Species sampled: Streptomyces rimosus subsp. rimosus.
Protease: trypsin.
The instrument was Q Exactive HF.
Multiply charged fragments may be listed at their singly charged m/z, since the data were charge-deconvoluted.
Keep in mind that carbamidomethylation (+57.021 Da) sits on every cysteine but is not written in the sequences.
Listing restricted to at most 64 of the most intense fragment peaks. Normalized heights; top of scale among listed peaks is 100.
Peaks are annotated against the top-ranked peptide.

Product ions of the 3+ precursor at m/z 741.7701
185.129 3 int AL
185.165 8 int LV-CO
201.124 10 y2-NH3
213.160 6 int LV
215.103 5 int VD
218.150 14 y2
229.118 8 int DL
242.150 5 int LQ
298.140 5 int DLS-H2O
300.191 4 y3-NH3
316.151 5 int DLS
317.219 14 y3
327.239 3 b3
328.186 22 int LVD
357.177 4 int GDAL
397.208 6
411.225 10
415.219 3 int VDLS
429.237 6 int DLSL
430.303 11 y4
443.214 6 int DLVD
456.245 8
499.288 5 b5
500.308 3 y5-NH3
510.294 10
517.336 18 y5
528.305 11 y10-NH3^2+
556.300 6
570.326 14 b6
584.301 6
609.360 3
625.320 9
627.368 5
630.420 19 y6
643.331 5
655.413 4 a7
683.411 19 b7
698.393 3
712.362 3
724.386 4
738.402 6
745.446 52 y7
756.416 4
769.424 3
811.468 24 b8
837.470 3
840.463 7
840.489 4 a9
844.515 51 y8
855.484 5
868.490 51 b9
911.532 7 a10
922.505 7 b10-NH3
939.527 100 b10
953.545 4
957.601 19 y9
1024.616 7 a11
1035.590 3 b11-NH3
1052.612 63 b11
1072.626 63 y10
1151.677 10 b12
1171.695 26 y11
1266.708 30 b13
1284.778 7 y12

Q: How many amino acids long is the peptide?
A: Residue count: 22.

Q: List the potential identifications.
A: KVVGDALQGALVDLVDLSLVAK
Confidence: 99%

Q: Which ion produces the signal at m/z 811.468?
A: The ion b8 accounts for m/z 811.468: the first 8 residues (KVVGDALQ), charge 1+.